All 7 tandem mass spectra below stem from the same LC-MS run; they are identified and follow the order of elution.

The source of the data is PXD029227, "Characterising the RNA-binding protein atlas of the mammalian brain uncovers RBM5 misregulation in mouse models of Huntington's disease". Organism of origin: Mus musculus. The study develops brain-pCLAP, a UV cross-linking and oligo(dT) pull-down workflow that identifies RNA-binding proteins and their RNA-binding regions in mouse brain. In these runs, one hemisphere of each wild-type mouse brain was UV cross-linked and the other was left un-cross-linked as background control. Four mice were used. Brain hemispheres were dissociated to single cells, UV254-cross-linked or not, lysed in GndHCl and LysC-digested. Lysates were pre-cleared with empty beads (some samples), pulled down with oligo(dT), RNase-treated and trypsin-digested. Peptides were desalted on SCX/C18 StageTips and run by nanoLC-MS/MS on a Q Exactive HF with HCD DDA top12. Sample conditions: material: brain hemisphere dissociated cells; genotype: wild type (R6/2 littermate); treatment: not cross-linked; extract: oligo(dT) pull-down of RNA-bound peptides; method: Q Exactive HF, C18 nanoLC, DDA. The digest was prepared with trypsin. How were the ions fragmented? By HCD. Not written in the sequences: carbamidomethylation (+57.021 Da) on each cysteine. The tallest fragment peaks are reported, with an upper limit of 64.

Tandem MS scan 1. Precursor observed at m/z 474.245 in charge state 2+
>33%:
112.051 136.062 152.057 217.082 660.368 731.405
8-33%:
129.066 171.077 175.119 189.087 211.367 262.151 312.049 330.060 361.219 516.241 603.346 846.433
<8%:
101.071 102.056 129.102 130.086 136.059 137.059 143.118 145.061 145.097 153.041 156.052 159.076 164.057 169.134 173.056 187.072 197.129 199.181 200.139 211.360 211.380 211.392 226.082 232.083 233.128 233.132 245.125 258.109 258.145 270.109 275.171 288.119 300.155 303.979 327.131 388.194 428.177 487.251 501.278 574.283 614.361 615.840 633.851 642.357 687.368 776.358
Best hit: TDAGELVSR
How sure: 99%
Share of listed intensity explained: 47% | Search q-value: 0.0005 | Source protein: Calcium uptake protein 3, mitochondrial (Micu3, Q9CTY5) | Measured neutral mass: 946.475 Da
Marked peaks:
175.119 y1
262.151 y2
361.219 y3
603.346 y5
660.368 y6
731.405 y7
846.433 y8
217.082 b2
288.119 b3
245.125 y2-NH3
642.357 y6-H2O
270.109 b3-H2O
327.131 b4-H2O
189.087 a2
101.071 internal AG-CO
129.066 internal AG
159.076 internal DA-CO
187.072 internal DA
258.109 internal AGE
300.155 internal GEL
102.056 immonium E

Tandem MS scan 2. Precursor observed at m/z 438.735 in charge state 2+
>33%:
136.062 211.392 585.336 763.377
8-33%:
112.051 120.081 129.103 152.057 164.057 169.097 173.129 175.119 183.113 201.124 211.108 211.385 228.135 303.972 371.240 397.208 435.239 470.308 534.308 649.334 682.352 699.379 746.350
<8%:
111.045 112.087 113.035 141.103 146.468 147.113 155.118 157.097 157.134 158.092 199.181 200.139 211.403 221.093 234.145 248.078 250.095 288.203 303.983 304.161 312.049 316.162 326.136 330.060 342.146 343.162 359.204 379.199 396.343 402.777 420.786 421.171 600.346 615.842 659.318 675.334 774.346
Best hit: LNDVM(ox)LR
How sure: 99%
Share of listed intensity explained: 39% | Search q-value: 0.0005 | Source protein: Glutamate receptor ionotropic, delta-1 (Grid1, Q61627) | Measured neutral mass: 875.455 Da
Marked peaks:
175.119 y1
288.203 y2
435.239 y3
534.308 y4
649.334 y5
763.377 y6
228.135 b2
343.162 b3
158.092 y1-NH3
371.240 y3-CH4SO
470.308 y4-CH4SO
585.336 y5-CH4SO
316.162 y5-H2O++
699.379 y6-CH4SO
746.350 y6-NH3
211.108 b2-NH3
326.136 b3-NH3
200.139 a2
112.087 immonium R-NH3

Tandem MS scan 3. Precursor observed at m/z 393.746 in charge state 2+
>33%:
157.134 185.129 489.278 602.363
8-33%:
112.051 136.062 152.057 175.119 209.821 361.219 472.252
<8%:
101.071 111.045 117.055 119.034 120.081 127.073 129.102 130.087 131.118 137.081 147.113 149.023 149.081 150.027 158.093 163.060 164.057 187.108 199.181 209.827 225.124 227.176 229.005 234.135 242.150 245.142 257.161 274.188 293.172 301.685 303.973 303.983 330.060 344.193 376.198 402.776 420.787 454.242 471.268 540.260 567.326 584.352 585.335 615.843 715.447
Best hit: ALLQSVR
How sure: 99%
Share of listed intensity explained: 71% | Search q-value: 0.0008 | Source protein: G protein-regulated inducer of neurite outgrowth 1 (Gprin1, Q3UNH4) | Measured neutral mass: 785.477 Da
Marked peaks:
175.119 y1
274.188 y2
361.219 y3
489.278 y4
245.142 y4++
602.363 y5
301.685 y5++
715.447 y6
185.129 b2
158.093 y1-NH3
257.161 y2-NH3
344.193 y3-NH3
471.268 y4-H2O
472.252 y4-NH3
584.352 y5-H2O
585.335 y5-NH3
293.172 y5-NH3++
157.134 a2
187.108 internal SV
199.181 internal LL-CO
227.176 internal LL
242.150 internal LQ
101.071 immonium Q

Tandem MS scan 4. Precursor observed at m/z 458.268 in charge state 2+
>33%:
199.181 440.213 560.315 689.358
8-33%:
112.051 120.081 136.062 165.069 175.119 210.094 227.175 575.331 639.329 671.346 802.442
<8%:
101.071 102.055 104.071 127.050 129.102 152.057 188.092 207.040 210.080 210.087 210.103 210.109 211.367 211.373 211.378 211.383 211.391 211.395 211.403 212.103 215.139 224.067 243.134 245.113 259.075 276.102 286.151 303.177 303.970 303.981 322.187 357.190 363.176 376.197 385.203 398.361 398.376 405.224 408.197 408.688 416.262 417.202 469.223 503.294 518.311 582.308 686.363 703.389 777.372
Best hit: LLEGSLQR
How sure: 99%
Share of listed intensity explained: 53% | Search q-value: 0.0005 | Source protein: DnaJ homolog subfamily C member 16 (Dnajc16, Q80TN4) | Measured neutral mass: 914.521 Da
Marked peaks:
175.119 y1
303.177 y2
416.262 y3
503.294 y4
560.315 y5
689.358 y6
802.442 y7
227.175 b2
286.151 y2-NH3
671.346 y6-H2O
199.181 a2
215.139 internal LE-CO
243.134 internal LE
101.071 immonium Q
102.055 immonium E

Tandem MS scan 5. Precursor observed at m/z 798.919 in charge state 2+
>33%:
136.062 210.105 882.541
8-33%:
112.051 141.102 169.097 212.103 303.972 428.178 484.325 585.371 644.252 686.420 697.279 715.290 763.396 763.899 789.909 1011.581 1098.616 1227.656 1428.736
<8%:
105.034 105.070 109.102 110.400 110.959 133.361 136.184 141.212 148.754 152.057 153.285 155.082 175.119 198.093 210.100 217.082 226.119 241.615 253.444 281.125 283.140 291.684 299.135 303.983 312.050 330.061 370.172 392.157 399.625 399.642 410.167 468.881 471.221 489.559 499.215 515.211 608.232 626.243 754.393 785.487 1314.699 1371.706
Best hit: APGGSESEPVTTPVLR
How sure: 99%
Share of listed intensity explained: 66% | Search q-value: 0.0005 | Source protein: Junctophilin-4 (Jph4, Q80WT0) | Measured neutral mass: 1595.823 Da
Marked peaks:
175.119 y1
484.325 y4
585.371 y5
686.420 y6
785.487 y7
882.541 y8
1011.581 y9
1098.616 y10
1227.656 y11
1314.699 y12
1371.706 y13
1428.736 y14
763.396 y15++
169.097 b2
226.119 b3
283.140 b4
370.172 b5
499.215 b6
715.290 b8
754.393 y15-H2O++
697.279 b8-H2O
141.102 a2
471.221 a6
789.909 prec-H2O++
155.082 internal PG
212.103 internal PGG
217.082 internal SE
299.135 internal PGGS
428.178 internal PGGSE
515.211 internal PGGSES
763.899 y15++ isotope

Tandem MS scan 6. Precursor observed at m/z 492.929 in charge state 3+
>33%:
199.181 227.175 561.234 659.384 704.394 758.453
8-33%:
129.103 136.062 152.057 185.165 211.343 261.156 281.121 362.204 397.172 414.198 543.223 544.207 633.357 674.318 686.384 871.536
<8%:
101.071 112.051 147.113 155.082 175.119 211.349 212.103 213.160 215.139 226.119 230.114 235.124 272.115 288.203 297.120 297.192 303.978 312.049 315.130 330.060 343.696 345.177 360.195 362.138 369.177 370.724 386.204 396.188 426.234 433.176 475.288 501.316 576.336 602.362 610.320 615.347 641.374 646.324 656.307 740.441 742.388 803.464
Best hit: QADVM(ox)IVAGTLTNK
How sure: 99%
Share of listed intensity explained: 41% | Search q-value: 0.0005 | Source protein: NADH dehydrogenase [ubiquinone] iron-sulfur protein 7, mitochondrial (Ndufs7, Q9DC70) | Measured neutral mass: 1475.765 Da
Marked peaks:
147.113 y1
261.156 y2
362.204 y3
475.288 y4
576.336 y5
633.357 y6
704.394 y7
803.464 y8
315.130 b3
414.198 b4
561.234 b5
674.318 b6
129.103 y1-H2O
345.177 y3-NH3
615.347 y6-H2O
686.384 y7-H2O
343.696 y7-H2O++
297.120 b3-H2O
396.188 b4-H2O
397.172 b4-NH3
543.223 b5-H2O
544.207 b5-NH3
610.320 b6-CH4SO
656.307 b6-H2O
101.071 a1
386.204 a4
646.324 a6
212.103 internal AGT-H2O
230.114 internal AGT
360.195 internal VM(ox)I
362.138 internal DVM(ox)
433.176 internal ADVM(ox)

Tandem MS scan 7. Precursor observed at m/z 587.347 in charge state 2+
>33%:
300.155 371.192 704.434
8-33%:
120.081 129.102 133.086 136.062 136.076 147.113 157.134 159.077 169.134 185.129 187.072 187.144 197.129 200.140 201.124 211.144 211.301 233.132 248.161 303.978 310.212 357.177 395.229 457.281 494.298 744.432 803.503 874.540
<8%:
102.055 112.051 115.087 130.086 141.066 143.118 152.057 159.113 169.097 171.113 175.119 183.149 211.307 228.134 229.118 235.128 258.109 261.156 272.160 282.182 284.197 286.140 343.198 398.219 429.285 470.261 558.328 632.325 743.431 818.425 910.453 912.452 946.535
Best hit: ADIAVPLVFTK
How sure: 99%
Share of listed intensity explained: 68% | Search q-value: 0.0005 | Source protein: Microtubule-associated protein 6 (Map6, Q7TSJ2) | Measured neutral mass: 1172.679 Da
Marked peaks:
147.113 y1
248.161 y2
395.229 y3
494.298 y4
704.434 y6
803.503 y7
874.540 y8
187.072 b2
300.155 b3
371.192 b4
470.261 b5
129.102 y1-H2O
130.086 y1-NH3
159.077 a2
272.160 a3
343.198 a4
143.118 internal AV-CO
157.134 internal IA-CO
169.134 internal VP-CO
171.113 internal AV
183.149 internal PL-CO
185.129 internal IA
197.129 internal VP
201.124 internal DI-CO
211.144 internal PL
229.118 internal DI
284.197 internal IAV
310.212 internal VPL
457.281 internal PLVF
558.328 internal PLVFT
120.081 immonium F